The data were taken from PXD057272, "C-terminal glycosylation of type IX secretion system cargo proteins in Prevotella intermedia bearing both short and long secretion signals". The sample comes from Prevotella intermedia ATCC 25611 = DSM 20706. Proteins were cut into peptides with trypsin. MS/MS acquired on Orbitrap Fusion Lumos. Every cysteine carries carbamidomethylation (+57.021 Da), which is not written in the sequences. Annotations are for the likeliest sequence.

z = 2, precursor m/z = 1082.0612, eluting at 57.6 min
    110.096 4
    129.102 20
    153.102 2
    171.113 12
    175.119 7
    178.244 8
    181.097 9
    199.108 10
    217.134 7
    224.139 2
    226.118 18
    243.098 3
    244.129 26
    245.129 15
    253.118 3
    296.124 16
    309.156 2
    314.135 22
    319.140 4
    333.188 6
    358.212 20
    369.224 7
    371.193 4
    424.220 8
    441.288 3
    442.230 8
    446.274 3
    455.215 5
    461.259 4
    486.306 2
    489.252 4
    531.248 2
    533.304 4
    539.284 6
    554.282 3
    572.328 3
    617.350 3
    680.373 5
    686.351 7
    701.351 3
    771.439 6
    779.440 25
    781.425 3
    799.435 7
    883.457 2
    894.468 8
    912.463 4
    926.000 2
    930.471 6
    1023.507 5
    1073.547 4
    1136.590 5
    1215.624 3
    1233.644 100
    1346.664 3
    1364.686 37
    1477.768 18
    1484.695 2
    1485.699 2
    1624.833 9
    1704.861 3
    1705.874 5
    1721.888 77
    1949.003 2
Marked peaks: 175.12 y(1) +R; 333.19 y(3) +TG; 446.27 y(4) +I; 533.30 y(5) +S; 680.37 y(6) +F; 779.44 y(7) +V; 894.47 y(8) +D; 1023.51 y(9) +E; 1136.59 y(10) +I; 1233.64 y(11) +P; 1364.69 y(12) +M; 1477.77 y(13) +L; 1624.83 y(14) +F; 1721.89 y(15) +P; 199.11 b(2) +(+26.02)-AT; 314.14 b(3) +D; 442.23 b(4) +K; 539.28 b(5) +P; 686.35 b(6) +F; 799.44 b(7) +L; 930.47 b(8) +M; 1346.66 y(12)-H2O; 1704.86 y(15)-NH3; 181.10 b(2)-H2O; 296.12 b(3)-H2O; 424.22 b(4)-H2O; 781.43 b(7)-H2O; 912.46 b(8)-H2O; 171.11 a(2); 771.44 a(7); 1073.55 parent-NH3^2; 217.13 int(PF-CO); 244.13 int(DK); 245.13 int(PF); 358.21 int(PFL); 455.22 int(PIED); 486.31 int(KPFL); 489.25 int(PFLM); 554.28 int(PIEDV); 701.35 int(PIEDVF); 1705.87 y(15)-NH3+i
Sequence: (+26.02)-ATDKPFLMPIEDVFSITGR [probable, 90%]
PTMs: an acetaldehyde adduct on the N-terminus
Protein: Elongation factor Tu (tuf, A0A2G9IHV0)
Taxon: Prevotella intermedia
Residues the ladder does not order: A1-T2, T17-G18